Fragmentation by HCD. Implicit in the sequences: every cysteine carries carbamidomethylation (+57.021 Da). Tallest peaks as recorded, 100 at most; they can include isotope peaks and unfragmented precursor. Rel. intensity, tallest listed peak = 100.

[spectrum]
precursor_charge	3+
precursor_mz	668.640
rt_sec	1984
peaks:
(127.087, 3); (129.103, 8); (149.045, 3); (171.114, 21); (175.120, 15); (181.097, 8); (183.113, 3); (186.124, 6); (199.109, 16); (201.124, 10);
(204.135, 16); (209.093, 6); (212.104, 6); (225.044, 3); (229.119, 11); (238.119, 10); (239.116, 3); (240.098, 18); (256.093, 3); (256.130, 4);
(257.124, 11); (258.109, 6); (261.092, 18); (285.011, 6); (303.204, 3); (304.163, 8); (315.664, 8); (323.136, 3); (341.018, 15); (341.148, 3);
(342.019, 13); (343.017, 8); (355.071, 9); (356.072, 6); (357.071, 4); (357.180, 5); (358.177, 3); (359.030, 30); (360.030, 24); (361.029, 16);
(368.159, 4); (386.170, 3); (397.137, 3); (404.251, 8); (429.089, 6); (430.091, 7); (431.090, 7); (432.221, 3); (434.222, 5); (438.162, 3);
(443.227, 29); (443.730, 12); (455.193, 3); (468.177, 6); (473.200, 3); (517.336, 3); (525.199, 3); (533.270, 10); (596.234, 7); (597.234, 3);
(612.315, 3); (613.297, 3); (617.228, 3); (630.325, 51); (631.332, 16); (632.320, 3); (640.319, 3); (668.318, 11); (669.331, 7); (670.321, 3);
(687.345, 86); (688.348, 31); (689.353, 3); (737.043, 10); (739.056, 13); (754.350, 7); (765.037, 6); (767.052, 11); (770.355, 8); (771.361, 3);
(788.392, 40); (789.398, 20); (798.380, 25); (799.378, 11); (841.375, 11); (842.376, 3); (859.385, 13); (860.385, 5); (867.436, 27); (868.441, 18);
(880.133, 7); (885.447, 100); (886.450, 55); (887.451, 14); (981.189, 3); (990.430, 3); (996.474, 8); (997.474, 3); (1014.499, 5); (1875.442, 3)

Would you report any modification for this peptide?
Nope.

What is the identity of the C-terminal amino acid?
Arginine, symbol R.

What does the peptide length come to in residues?
18 amino acid residues.

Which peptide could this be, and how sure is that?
{"VEQQTDSAMEPTGPTQER": "secure"}

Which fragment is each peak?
{"175.120": "y1+", "304.163": "y2+", "432.221": "y3+", "533.270": "y4+", "630.325": "y5+", "315.664": "y5++", "687.345": "y6+", "788.392": "y7+", "885.447": "y8+", "443.227": "y8++", "1014.499": "y9+", "229.119": "b2+", "357.180": "b3+", "859.385": "b8+", "990.430": "b9+", "612.315": "y5-H2O+", "613.297": "y5-NH3+", "670.321": "y6-NH3+", "867.436": "y8-H2O+", "434.222": "y8-H2O++", "996.474": "y9-H2O+", "841.375": "b8-H2O+", "201.124": "a2+", "171.114": "int PT-CO", "181.097": "int PT-H2O", "199.109": "int PT", "238.119": "int PTG-H2O", "240.098": "int EQ-H2O", "256.130": "int PTG", "257.124": "int QQ", "258.109": "int EQ", "261.092": "int ME", "358.177": "int QQT", "368.159": "int EQQ-H2O", "386.170": "int EQQ", "473.200": "int QQTD", "443.730": "y8++ 13C", "631.332": "y5+ 13C", "688.348": "y6+ 13C", "689.353": "y6+ 13C2", "789.398": "y7+ 13C", "842.376": "b8-H2O+ 13C", "860.385": "b8+ 13C", "868.441": "y8-H2O+ 13C", "886.450": "y8+ 13C", "887.451": "y8+ 13C2", "997.474": "y9-H2O+ 13C"}